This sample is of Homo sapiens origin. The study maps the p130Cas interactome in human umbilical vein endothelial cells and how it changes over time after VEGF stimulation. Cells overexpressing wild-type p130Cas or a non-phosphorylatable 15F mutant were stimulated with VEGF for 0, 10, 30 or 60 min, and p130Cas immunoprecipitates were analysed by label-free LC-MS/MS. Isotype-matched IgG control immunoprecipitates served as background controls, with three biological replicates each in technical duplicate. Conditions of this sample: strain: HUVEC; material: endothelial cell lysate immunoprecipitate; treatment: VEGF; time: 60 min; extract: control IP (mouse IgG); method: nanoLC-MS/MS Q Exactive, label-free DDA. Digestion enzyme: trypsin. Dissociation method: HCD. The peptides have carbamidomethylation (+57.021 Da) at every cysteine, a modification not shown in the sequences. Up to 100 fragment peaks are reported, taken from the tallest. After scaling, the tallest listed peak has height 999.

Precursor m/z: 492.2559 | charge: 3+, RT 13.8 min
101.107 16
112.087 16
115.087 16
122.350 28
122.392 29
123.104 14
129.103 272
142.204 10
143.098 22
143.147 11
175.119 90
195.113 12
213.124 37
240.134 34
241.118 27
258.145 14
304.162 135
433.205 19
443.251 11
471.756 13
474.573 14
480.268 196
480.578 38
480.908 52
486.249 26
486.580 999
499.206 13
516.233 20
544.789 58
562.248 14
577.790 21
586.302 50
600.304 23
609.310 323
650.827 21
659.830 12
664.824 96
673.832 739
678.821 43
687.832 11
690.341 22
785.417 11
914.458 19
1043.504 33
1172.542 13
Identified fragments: [(175.119, "y1 +R"), (304.162, "y2 +E"), (433.205, "y3 +E"), (562.248, "y4 +E"), (690.341, "y5 +K"), (480.268, "y7(2+) +LR"), (544.789, "y8(2+) +E"), (609.310, "y9(2+) +E"), (673.832, "y10(2+) +E"), (258.145, "b2 +KE"), (516.233, "b4 +EE"), (785.417, "b6 +LR"), (586.302, "b9(2+) +KEE"), (650.827, "b10(2+) +E"), (471.756, "y7-NH3(2+)"), (600.304, "y9-H2O(2+)"), (664.824, "y10-H2O(2+)"), (240.134, "b2-H2O"), (241.118, "b2-NH3"), (499.206, "b4-NH3"), (577.790, "b9-NH3(2+)"), (101.107, "a1"), (486.249, "precursor-H2O(3+)"), (486.580, "precursor-NH3(3+)"), (112.087, "imm R-NH3")]
Putative peptide: KEEELRKEEER (confidence 99%)
Formula: C60H103N19O24 | Precursor error: +2.4 ppm | Matched intensity: 81% | Bond coverage: 9 of 10 | From protein: Drebrin (DBN1, Q16643) | Order not fixed by the main ion series: L5-R6